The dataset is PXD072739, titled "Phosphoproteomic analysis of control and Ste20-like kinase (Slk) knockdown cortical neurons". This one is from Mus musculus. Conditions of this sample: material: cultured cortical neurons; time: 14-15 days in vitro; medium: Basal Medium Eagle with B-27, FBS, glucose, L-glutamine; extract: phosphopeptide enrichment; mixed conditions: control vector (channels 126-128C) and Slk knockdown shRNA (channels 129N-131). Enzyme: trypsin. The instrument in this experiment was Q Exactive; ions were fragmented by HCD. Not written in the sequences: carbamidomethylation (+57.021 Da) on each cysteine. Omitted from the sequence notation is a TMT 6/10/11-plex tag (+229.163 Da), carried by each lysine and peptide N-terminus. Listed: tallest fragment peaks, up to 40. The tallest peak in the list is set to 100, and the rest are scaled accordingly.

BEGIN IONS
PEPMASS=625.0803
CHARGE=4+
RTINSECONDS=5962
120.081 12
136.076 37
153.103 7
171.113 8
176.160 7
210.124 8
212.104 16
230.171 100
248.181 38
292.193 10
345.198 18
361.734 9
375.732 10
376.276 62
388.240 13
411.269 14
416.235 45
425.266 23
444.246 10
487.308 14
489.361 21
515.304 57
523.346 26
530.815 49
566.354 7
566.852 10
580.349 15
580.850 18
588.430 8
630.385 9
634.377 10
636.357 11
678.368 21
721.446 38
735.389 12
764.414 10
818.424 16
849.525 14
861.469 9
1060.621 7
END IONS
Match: DAVYGT(ph)PQKYDPTFK (leaning) / DAVYGTPQKY(ph)DPTFK (doubtful)
Measured neutral mass: 2496.292 Da
Fragment ions (top candidate): immonium F = 120.081, immonium Y = 136.076, internal AV = 171.113, tag ion = 230.171, b1 = 345.198, y1 = 376.276, a2 = 388.240, b2 = 416.235, a3 = 487.308, b3 = 515.304, y2 = 523.346, internal KYD = 636.357, b4 = 678.368, y4 = 721.446, b5 = 735.389, internal QKYD = 764.414, b6-H3PO4 = 818.424, internal PQKYD = 861.469